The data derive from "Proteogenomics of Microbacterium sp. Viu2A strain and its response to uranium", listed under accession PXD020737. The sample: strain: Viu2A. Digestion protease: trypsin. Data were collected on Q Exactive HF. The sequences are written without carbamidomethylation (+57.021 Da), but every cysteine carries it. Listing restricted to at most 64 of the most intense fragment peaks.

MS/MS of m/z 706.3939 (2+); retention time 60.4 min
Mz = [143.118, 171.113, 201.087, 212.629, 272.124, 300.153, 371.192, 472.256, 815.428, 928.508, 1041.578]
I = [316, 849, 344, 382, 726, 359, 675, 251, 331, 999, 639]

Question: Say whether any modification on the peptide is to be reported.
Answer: Negative.

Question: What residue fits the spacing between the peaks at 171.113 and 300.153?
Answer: It works out to 129.040, which fits glutamate (E) (residue mass 129.043).

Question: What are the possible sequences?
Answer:
#1 VAEAIIETLHSTK	almost certain, 99%

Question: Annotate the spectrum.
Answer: a2 143.118, b2 171.113, internal AE 201.087, internal AEA 272.124, b3 300.153, b4 371.192, y4 472.256, y7 815.428, y8 928.508, y9 1041.578

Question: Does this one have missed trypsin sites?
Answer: Missed sites: 0.